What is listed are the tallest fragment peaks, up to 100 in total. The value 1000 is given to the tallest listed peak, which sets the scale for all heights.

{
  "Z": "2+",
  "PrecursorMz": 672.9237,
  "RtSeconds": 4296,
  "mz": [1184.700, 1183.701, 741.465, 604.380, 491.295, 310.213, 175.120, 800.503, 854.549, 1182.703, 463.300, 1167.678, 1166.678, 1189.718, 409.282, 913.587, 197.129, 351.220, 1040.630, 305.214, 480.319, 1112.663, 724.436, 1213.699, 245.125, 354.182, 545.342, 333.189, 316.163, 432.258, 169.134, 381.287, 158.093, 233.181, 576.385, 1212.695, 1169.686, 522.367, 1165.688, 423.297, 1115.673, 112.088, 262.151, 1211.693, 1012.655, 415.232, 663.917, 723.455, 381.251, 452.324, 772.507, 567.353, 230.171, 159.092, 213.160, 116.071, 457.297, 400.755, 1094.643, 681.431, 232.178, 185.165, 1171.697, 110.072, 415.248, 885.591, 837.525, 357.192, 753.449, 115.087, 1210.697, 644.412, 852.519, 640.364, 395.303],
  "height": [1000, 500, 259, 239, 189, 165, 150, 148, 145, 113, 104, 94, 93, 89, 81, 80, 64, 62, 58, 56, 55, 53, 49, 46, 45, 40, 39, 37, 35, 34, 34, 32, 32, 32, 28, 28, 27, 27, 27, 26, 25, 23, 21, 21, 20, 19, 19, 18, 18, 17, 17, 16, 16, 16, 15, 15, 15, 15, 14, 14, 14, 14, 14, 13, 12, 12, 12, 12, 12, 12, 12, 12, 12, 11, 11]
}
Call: (+304.21)-WLPVLVASR
Reliability: secure
Other possibilities: none found
Precursor error: +5.8 ppm
Explained intensity: 44%
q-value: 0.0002
Protein: Equilibrative nucleoside transporter 1 (Slc29a1, Q9JIM1)
Organism: Mus musculus
Observed mass: 1343.833 Da
Order taken from the database: none
Peak annotations:
112.088 → immonium R-NH3
158.093 → y1-NH3+
159.092 → immonium W
175.120 → y1+
245.125 → y2-NH3+
262.151 → y2+
305.214 → intact tag
310.213 → LPV internal
316.163 → y3-NH3+
333.189 → y3+
409.282 → PVLV internal
415.232 → y4-NH3+
423.297 → LPVL internal
432.258 → y4+
463.300 → a1+
480.319 → PVLVA internal
491.295 → b1+
545.342 → y5+
567.353 → PVLVAS internal
576.385 → a2+
604.380 → b2+
644.412 → y6+
663.917 → precursor-H2O++
723.455 → y7-H2O+
724.436 → y7-NH3+
741.465 → y7+
772.507 → a4+
800.503 → b4+
837.525 → y8-NH3+
854.549 → y8+
885.591 → a5+
913.587 → b5+
1012.655 → b6+

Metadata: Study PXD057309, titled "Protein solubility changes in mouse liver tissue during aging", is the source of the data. Derived from Mus musculus. The peptides result from digestion with trypsin. Measured on Orbitrap Exploris 480 (HCD).